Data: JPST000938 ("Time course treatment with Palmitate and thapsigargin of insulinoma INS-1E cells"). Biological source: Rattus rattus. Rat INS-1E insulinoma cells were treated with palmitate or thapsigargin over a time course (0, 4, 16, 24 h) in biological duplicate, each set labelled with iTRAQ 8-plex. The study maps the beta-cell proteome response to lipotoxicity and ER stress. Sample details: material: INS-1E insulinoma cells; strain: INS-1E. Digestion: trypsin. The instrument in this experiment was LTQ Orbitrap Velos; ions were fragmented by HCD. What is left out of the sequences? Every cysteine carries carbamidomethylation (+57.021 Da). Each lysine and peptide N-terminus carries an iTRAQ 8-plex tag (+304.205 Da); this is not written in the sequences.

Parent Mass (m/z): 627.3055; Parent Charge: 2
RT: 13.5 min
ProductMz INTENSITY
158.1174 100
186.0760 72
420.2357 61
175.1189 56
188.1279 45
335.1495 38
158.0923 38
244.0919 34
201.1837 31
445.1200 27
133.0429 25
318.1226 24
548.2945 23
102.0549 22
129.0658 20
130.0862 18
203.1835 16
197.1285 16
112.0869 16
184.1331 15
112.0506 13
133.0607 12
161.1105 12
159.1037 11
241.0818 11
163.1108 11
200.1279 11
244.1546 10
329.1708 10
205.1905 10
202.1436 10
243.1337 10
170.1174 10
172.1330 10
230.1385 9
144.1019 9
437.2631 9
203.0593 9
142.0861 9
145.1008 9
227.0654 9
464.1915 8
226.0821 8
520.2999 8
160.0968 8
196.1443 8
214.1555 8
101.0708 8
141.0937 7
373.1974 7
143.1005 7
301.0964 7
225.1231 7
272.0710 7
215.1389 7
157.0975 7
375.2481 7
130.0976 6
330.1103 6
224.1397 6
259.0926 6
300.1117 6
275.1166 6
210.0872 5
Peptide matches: {"DQLEECR": 0.99}
Formula: C43[13C]7H84N15[15N]O19S | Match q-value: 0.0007 | From protein: Exocyst complex component 5 (Exoc5, P97878) | Observed mass: 1252.596 Da | Order taken from the database: L3-E4
Assignments: 175.1189 is y1, 335.1495 is y2, 464.1915 is y3, 420.2357 is b1, 548.2945 is b2, 158.0923 is y1-NH3, 318.1226 is y2-NH3, 520.2999 is a2, 101.0708 is imm Q, 102.0549 is imm E, 112.0869 is imm R-NH3, 133.0429 is imm C(cam)